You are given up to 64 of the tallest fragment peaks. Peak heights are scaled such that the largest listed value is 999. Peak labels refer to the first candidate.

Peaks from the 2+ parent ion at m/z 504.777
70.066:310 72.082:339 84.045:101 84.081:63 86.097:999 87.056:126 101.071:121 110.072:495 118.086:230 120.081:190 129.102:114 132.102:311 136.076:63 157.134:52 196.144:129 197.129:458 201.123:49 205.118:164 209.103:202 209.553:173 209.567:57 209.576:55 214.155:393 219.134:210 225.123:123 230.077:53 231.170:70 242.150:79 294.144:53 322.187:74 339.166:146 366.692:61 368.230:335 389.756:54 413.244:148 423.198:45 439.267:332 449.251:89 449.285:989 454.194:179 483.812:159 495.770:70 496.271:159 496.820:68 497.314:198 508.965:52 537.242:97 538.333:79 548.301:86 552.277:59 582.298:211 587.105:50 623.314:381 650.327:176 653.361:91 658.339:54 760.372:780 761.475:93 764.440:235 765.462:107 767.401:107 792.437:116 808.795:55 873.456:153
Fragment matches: {"V immonium": 72.082, "Q-NH3 immonium": 84.045, "L/I immonium": 86.097, "N immonium": 87.056, "a1": 101.071, "H immonium": 110.072, "y1": 118.086, "AH internal": 209.103, "a2": 214.155, "b2-NH3": 225.123, "ND internal": 230.077, "y2": 231.170, "b2": 242.150, "AHL internal": 322.187, "b3-NH3": 339.166, "y3": 368.230, "DVAH internal": 423.198, "y4": 439.267, "b4-NH3": 454.194, "parent-H2O(2+)": 495.770, "parent-NH3(2+)": 496.271, "y5": 538.333, "b5-H2O": 552.277, "b6-H2O": 623.314, "y6": 653.361, "b7-H2O": 760.372, "y7": 767.401, "b8-H2O": 873.456}
Top candidate: QLNDVAHLV
ID confidence: 99%
Elemental formula: C44H73N13O14
Bonds covered: 7 of 8
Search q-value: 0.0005
Protein match: tRNA (guanine(26)-N(2))-dimethyltransferase (TRMT1, Q9NXH9)
Residues: 198-206

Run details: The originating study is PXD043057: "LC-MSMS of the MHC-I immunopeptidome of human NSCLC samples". Material from Homo sapiens was analysed. Experimental condition: material: lung tumor tissue; clinical group: non-small cell lung carcinoma; extract: MHC class I immunoprecipitation (W6/32), eluted peptides. No protease digestion was performed before the peptides were measured. Spectrometer: orbitrap.